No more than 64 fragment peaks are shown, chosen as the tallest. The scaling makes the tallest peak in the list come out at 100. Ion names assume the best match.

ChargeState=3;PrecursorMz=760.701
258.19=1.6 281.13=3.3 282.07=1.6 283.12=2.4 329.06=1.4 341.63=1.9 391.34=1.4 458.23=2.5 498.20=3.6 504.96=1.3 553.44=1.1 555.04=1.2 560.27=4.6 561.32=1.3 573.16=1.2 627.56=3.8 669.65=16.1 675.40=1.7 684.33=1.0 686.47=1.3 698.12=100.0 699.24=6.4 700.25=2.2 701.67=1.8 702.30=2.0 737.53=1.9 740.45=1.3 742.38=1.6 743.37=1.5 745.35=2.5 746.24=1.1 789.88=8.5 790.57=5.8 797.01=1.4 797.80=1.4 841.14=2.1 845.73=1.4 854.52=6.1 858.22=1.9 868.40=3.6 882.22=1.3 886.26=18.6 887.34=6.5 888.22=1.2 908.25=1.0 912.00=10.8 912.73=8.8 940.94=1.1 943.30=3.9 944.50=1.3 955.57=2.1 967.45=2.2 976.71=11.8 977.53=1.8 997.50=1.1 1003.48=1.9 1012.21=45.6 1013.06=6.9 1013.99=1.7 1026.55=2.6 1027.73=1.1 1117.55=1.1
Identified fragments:
955.57 → y(9)
1026.55 → y(10) +A
669.65 → y(13)(2+) +PDV
698.12 → y(14)(2+) +G
789.88 → y(16)(2+) +AI
854.52 → y(17)(2+) +E
912.00 → y(18)(2+) +D
976.71 → y(19)(2+) +E
1012.21 → y(20)(2+) +A
458.23 → b(4)
886.26 → b(8)
943.30 → b(9) +G
967.45 → y(19)-H2O(2+)
887.34 → b(8) isotope
944.50 → b(9) isotope
1027.73 → y(10) isotope
Possible sequences:
1) AWAEDEAIGPDVASAGLHVSER	99%
Mods: none | Cleavages seen: 9 of 21 | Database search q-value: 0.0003

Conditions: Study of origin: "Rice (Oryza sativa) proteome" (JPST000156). This sample is of Oryza sativa origin. Enzyme used for proteolysis: trypsin. MS used: LTQ Orbitrap. Low-resolution MS/MS; allow 0.5 m/z on fragment masses.